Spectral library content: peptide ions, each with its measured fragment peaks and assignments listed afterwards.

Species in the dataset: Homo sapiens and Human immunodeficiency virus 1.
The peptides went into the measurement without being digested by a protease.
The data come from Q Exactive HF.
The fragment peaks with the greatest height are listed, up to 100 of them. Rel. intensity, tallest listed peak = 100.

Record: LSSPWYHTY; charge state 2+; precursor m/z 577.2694
[84.044,4]
[84.081,10]
[86.096,100] <imm L/I>
[101.071,2]
[102.055,2]
[110.071,10] <imm H>
[115.087,26]
[120.081,33]
[125.071,2]
[125.107,4]
[128.107,2]
[129.102,14]
[136.076,14] <imm Y>
[139.086,5]
[143.082,16]
[147.076,4]
[147.102,3]
[155.118,7]
[157.061,4]
[157.097,10] <SP-28 internal>
[159.092,5] <imm W>
[159.113,2]
[165.068,8]
[166.086,10]
[167.081,2] <SP-18 internal>
[173.129,31] <a2>
[182.081,9] <y1>
[183.113,31] <b2-18>
[185.092,8] <SP internal>
[187.108,3]
[191.118,8]
[199.108,2]
[201.123,24] <b2>
[207.098,2]
[217.097,3]
[219.113,5]
[224.103,6]
[225.123,5]
[227.103,2]
[235.108,5]
[239.114,7] <HT internal>
[242.150,2]
[249.160,2]
[252.134,2]
[256.145,4] <PW-28 internal>
[259.123,2]
[260.161,2] <a3>
[263.103,7]
[263.139,6]
[265.118,2] <y2-18>
[265.155,3]
[270.145,24] <b3-18>
[273.134,2] <YH-28 internal>
[283.129,14] <y2>
[284.139,4] <PW internal>
[301.130,13] <YH internal>
[319.140,2]
[329.101,3]
[334.139,2]
[353.161,3] <SPW-18 internal>
[371.171,3] <SPW internal>
[402.177,20] <y3-18>
[420.188,23] <y3>
[447.203,5] <PWY internal>
[487.209,4] <WYH internal>
[515.204,2]
[556.267,4]
[565.240,14] <y4-18>
[583.251,17] <y4>
[588.256,3] <WYHT internal>
[650.387,3]
[653.283,5]
[667.297,4]
[671.294,5]
[685.309,10] <PWYHT internal>
[703.318,3]
[714.395,2]
[751.320,7] <y5-18>
[752.302,3]
[754.328,2]
[769.330,18] <y5>
[772.342,4]
[787.443,2]
[844.468,2]
[848.373,24] <y6-18>
[864.366,6]
[866.383,60] <y6>
[877.488,3]
[887.472,2]
[905.483,12]
[917.393,6]
[935.405,16] <y7-18>
[953.414,15] <y7>
[1022.433,3] <y8-18>
[1040.447,7] <y8>
[1052.551,2]
[1070.565,25]
[1185.589,6]
[1332.659,7]
[1403.691,2]
Match probability: 0.99

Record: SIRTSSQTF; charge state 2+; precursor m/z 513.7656
[71.069,4]
[72.081,25]
[74.060,57] <imm T>
[84.045,38] <imm Q-17>
[84.081,96]
[86.097,82] <imm L/I>
[101.071,15] <imm Q>
[110.071,28]
[113.071,6]
[115.087,7]
[120.081,80] <imm F>
[129.066,6]
[129.102,100]
[132.102,11]
[136.076,35]
[141.066,6]
[141.102,4]
[143.082,4]
[166.086,91] <y1>
[167.082,4]
[169.097,4]
[173.103,5]
[173.129,41] <a2>
[183.150,4]
[185.092,5]
[189.087,5] <TS internal>
[198.124,5]
[200.139,4]
[201.123,20] <b2>
[203.102,7]
[212.103,4]
[213.087,6]
[216.098,6] <SQ internal>
[216.134,16]
[219.134,4]
[221.129,8] <b4-17^2>
[226.155,5]
[229.155,22]
[240.135,3]
[249.124,19] <y2-18>
[254.150,5]
[260.197,5]
[267.134,71] <y2>
[271.140,3]
[286.122,4]
[294.058,3]
[312.156,7]
[332.161,3]
[357.225,13] <b3>
[360.155,7]
[362.691,3]
[369.250,4]
[383.197,5]
[383.706,7]
[384.207,10]
[401.203,7]
[407.142,5]
[413.215,4]
[422.220,6] <b8-18^2>
[456.753,6]
[458.273,5] <b4>
[527.295,3] <b5-18>
[545.305,19] <b5>
[560.280,3]
[596.315,4]
[600.299,5]
[604.342,7] <a6>
[614.327,16] <b6-18>
[629.345,5]
[631.352,11]
[632.337,30] <b6>
[649.363,24]
[678.358,9]
[707.346,3]
[714.388,7]
[725.356,4]
[732.401,16] <a7>
[738.398,8]
[742.385,10] <b7-18>
[760.396,60] <b7>
[765.390,4]
[766.395,11]
[780.400,7]
[798.411,8]
[808.395,7] <y7-18>
[815.437,5]
[817.417,5]
[826.406,10] <y7>
[833.449,8] <a8>
[843.433,4] <b8-18>
[844.425,10]
[861.443,24] <b8>
[876.478,3]
[945.479,6]
[963.489,13]
[973.475,10]
[991.485,30]
[1008.512,15]
[1008.552,6]
[1025.583,24]
Match probability: 0.99

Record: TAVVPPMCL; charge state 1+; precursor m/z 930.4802
[129.102,3]
[132.102,1] <y1>
[136.076,1]
[173.092,2] <b2>
[219.134,3]
[247.111,40]
[272.161,6] <b3>
[326.154,1] <PPM internal>
[369.213,2]
[371.229,2] <b4>
[429.163,2] <PPMC internal>
[447.173,1]
[463.204,4] <y4>
[468.282,1] <b5>
[542.247,1]
[560.258,100] <y5>
[562.253,4]
[659.326,5] <y6>
[696.376,1] <b7>
[799.386,1] <b8>
[813.306,1]
[884.344,4]
[955.381,1]
Match probability: 0.99

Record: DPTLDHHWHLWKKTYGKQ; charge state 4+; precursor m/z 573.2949
[159.092,7] <imm W>
[171.113,3] <PT-28 internal>
[175.071,2]
[181.097,1] <PT-18 internal>
[183.150,2]
[185.092,19] <a2>
[186.124,6] <GK internal>
[187.144,6] <TL-28 internal>
[195.077,4] <b2-18>
[199.108,3] <PT internal>
[213.087,8] <b2>
[215.139,2] <TL internal>
[223.156,1] <HL-28 internal>
[225.099,3] <DH-28 internal>
[229.155,4]
[237.124,1]
[251.150,2] <HL internal>
[252.098,1]
[253.093,4] <DH internal>
[257.197,1] <KK internal>
[258.099,1]
[275.125,3] <HH internal>
[275.172,2] <y2>
[276.110,2]
[279.098,3]
[296.125,8] <b3-18>
[296.151,1] <HW-28 internal>
[312.156,1]
[314.135,8] <b3>
[315.182,3] <WK internal>
[319.112,2]
[324.146,4] <HW internal>
[327.167,2]
[332.193,6] <y3>
[333.155,3]
[349.187,2] <YGK internal>
[366.178,1] <LDH internal>
[409.209,2] <b4-18>
[427.220,6] <b4>
[437.231,2] <WHL internal>
[441.721,2]
[450.235,2] <KTYG internal>
[451.230,1]
[467.226,2] <TLDH internal>
[495.257,7] <y4>
[567.064,10]
[567.154,11]
[595.303,3]
[596.305,16] <y5>
[707.372,1] <y6-17>
[724.401,16] <y6>
[790.364,2]
[816.365,3] <b7>
[826.374,2]
[852.495,9] <y7>
[864.423,2]
[892.506,5]
[899.427,2]
[902.460,2]
[927.424,5]
[972.000,1]
[981.503,2]
[1002.444,1] <b8>
[1005.589,3]
[1038.575,8] <y8>
[1040.507,2]
[1142.647,1]
[1151.660,4] <y9>
[1224.115,13]
[1224.316,15]
[1288.720,2] <y10>
[1328.727,2]
[1465.786,9]
[1474.800,19] <y11>
[1482.778,5]
[1571.831,1]
[1576.820,2]
[1584.825,2]
[1602.846,12]
[1611.854,18] <y12>
[1655.040,3]
[1717.873,10]
[1746.885,2]
[1748.910,62] <y13>
[1812.949,2]
[1830.960,9]
[1863.943,38] <y14>
[1900.959,1]
[1913.992,3]
[1932.005,16]
[1950.017,2]
[1977.026,45] <y15>
[2029.056,21]
[2043.043,11]
[2060.060,58] <y16-18>
[2078.074,100] <y16>
[2088.060,17]
[2175.127,76] <y17>
[2213.107,35]
[2291.156,26]
Match probability: 0.99

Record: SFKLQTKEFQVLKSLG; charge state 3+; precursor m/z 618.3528
[129.102,100]
[131.082,3]
[132.102,3]
[136.076,7]
[155.118,3]
[158.093,3]
[162.092,2]
[166.086,2]
[171.113,3] <y2-18>
[173.129,20] <SL-28 internal>
[180.113,2]
[182.081,2]
[189.124,7] <y2>
[195.113,3]
[197.165,4]
[201.124,13] <SL internal>
[203.139,2]
[207.113,53] <a2>
[212.139,2] <TK-18 internal>
[226.155,4]
[230.150,4] <TK internal>
[235.108,9] <b2>
[242.150,5] <LQ internal>
[242.186,12] <KL internal>
[263.139,3]
[276.134,5] <FQ internal>
[276.156,2] <y3>
[276.171,4] <FK internal>
[317.146,2]
[329.218,4] <LKS internal>
[357.213,3]
[363.203,4] <b3>
[370.245,2] <KLQ internal>
[371.167,3]
[375.203,4] <FQV internal>
[387.167,2]
[404.251,17] <y4>
[458.276,7] <b4-18>
[471.293,2] <KLQT internal>
[476.255,6]
[476.287,15] <b4>
[517.335,16] <y5>
[541.371,3]
[599.388,4]
[600.334,3]
[604.346,8] <b5>
[616.404,11] <y6>
[687.383,2] <b6-18>
[703.416,3]
[705.393,6] <b6>
[726.451,2] <y7-18>
[727.435,5] <y7-17>
[733.389,4]
[744.462,5] <y7>
[747.404,2]
[787.438,5]
[832.973,3] <b14^2>
[833.486,4] <b7>
[846.474,4]
[875.457,2]
[875.504,3]
[891.531,6] <y8>
[941.454,2]
[944.521,5] <b8-18>
[957.505,3]
[962.531,8] <b8>
[974.528,7]
[1003.559,2]
[1020.574,5] <y9>
[1081.604,3] <a9>
[1087.615,7]
[1102.627,5]
[1109.599,4] <b9>
[1126.626,3]
[1148.667,5] <y10>
[1215.711,7]
[1237.657,2] <b10>
[1249.716,10] <y11>
[1284.732,8]
[1302.744,7]
[1308.732,5] <a11>
[1336.724,9] <b11>
[1343.804,4]
[1359.750,9]
[1377.777,7] <y12>
[1421.819,4] <a12>
[1430.837,5]
[1449.813,10] <b12>
[1472.848,4] <y13-18>
[1490.859,23] <y13>
[1543.924,6]
[1577.908,4] <b13>
[1601.931,7] <y14-17>
[1618.953,42] <y14>
[1628.917,3]
[1646.920,10] <b14-18>
[1664.937,7] <b14>
[1750.026,8]
[1836.033,7]
[1853.054,43] <prec>
Match probability: 0.99

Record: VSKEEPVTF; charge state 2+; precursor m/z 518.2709
[72.081,76] <imm V>
[74.060,35] <imm T>
[84.045,20] <imm E-18>
[84.081,91] <imm K-17>
[86.097,85]
[88.040,4]
[101.071,7]
[102.055,9] <imm E>
[104.053,6]
[104.071,5]
[110.071,20]
[115.087,13]
[120.081,64] <imm F>
[129.102,100]
[132.102,4]
[136.076,26]
[141.102,5]
[143.082,4]
[143.118,3]
[157.134,8]
[159.113,7] <a2>
[166.087,72] <y1>
[169.097,5] <b2-18>
[169.134,9]
[171.113,4]
[173.103,5]
[173.129,16]
[182.081,9]
[183.113,3]
[183.149,5]
[185.129,6]
[187.108,7] <b2>
[197.129,8]
[200.140,4]
[201.124,8]
[203.103,4]
[221.129,7]
[226.155,10]
[240.135,3]
[249.124,11] <y2-18>
[259.093,2]
[263.139,4]
[267.134,74] <y2>
[276.135,3]
[280.166,3]
[284.161,4]
[298.177,7] <b3-17>
[300.192,2]
[315.203,2] <b3>
[353.722,3]
[362.138,2]
[387.188,2] <KEE internal>
[391.201,3]
[409.209,2]
[419.269,7]
[426.235,2] <b4-18>
[431.261,7]
[444.246,3] <b4>
[463.256,5] <y4>
[474.220,3] <SKEE internal>
[515.262,4]
[545.294,3] <a5>
[555.278,3] <b5-18>
[571.273,3]
[573.288,14] <b5>
[583.308,5]
[593.377,2]
[605.341,2]
[621.336,2]
[622.354,2]
[627.336,3]
[633.357,2]
[640.367,2]
[652.331,2] <b6-18>
[670.341,19] <b6>
[674.337,2]
[723.404,3]
[736.410,2]
[741.416,15] <a7>
[751.399,2] <b7-18>
[759.452,2]
[769.409,17] <b7>
[771.388,7]
[837.531,4]
[842.461,3] <a8>
[849.434,2] <y7>
[852.447,2] <b8-18>
[853.388,2]
[870.457,7] <b8>
[889.483,5]
[911.411,2]
[936.467,2] <y8>
[1007.518,3]
[1017.528,3]
[1035.507,4]
[1035.591,2]
[1036.552,1]
[1122.573,8]
[1154.545,2]
[1251.562,3]
Match probability: 0.99